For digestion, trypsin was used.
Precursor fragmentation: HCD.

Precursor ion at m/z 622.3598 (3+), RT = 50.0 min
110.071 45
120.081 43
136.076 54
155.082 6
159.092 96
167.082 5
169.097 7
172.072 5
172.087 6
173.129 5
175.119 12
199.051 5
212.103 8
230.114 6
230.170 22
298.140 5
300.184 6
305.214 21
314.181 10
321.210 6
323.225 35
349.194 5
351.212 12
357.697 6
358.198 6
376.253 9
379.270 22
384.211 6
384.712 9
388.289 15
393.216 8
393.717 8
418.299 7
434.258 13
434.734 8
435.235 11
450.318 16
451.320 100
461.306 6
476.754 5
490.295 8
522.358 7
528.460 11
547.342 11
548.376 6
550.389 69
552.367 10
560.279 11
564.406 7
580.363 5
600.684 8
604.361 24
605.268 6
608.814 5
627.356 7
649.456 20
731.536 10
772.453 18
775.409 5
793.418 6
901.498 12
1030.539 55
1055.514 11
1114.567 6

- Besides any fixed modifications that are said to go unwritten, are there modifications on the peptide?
  Yes, a TMTpro tag on the N-terminus and a TMTpro tag on K11.

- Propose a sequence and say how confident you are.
  [TMTpro]-EIGPAEEWVVK[TMTpro], 99%

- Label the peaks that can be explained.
  internal GP	155.08
imm. W	159.09
internal PA	169.10
internal PAE	298.14
intact tag	305.21
b1	434.26
y1	451.32
b2	547.34
y2	550.39
b3	604.36
y3	649.46
b5	772.45
b6	901.50
b7	1030.54